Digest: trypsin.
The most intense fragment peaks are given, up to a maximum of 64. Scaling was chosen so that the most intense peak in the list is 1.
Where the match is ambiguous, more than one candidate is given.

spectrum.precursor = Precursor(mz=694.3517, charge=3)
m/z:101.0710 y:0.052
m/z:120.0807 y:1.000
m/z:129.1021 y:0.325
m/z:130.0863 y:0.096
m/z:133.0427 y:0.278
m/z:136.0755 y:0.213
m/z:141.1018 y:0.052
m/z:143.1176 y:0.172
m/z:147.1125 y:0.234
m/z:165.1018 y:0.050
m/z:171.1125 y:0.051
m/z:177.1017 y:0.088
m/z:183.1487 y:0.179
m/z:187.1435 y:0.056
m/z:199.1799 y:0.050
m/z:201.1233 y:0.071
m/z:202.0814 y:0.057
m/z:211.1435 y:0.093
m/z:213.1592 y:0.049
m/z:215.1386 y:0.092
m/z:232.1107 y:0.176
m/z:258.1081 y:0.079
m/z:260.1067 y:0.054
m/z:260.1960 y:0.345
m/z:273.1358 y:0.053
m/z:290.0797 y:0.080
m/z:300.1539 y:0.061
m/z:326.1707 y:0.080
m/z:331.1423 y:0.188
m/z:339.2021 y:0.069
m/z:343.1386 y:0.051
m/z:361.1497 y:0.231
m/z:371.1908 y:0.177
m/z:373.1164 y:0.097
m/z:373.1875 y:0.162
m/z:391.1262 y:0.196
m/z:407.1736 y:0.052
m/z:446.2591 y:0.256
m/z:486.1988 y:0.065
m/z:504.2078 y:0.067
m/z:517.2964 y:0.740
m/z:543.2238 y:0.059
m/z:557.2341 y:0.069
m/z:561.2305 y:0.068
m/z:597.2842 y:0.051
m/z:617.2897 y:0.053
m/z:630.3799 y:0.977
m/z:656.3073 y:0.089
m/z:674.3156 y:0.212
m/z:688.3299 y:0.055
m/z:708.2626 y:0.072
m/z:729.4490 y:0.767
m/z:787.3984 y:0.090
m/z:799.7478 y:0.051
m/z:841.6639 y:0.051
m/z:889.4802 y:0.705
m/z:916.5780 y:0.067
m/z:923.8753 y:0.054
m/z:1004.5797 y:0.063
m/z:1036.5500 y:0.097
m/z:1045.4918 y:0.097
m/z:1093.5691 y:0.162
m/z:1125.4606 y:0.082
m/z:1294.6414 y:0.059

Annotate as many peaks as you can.
147.1125: y1, 260.1960: y2, 446.2591: y4, 517.2964: y5, 630.3799: y6, 729.4490: y7, 889.4802: y8, 1036.5500: y9, 1093.5691: y10, 1294.6414: y12, 171.1125: b2, 331.1423: b3, 561.2305: b5, 674.3156: b6, 787.3984: b7, 1045.4918: b10, 129.1021: y1-H2O, 130.0863: y1-NH3, 543.2238: b5-H2O, 656.3073: b6-H2O, 143.1176: a2, 187.1435: int. TL-CO, 201.1233: int. LS, 202.0814: int. SN, 213.1592: int. VI, 215.1386: int. TL, 232.1107: int. C[+57.0215]V-CO, 258.1081: int. AGE, 260.1067: int. C[+57.0215]V, 290.0797: int. C[+57.0215]E, 300.1539: int. GEL, 371.1908: int. IAGE, 373.1164: int. C[+57.0215]ET-H2O, 373.1875: int. C[+57.0215]VI, 391.1262: int. C[+57.0215]ET, 407.1736: int. FC[+57.0215]V, 504.2078: int. C[+57.0215]ETL, 120.0807: immonium F, 133.0427: immonium C(cam)

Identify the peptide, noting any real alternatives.
VAC[+57.0215]ETLLSNGFC[+57.0215]VIAGELK
Confidence: 0.99
Alternative assignments: n/a

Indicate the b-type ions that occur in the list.
b2, b3, b5, b6, b7 and b10.

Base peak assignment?
The identity of the m/z 120.0807 peak is immonium F: the immonium ion of phenylalanine.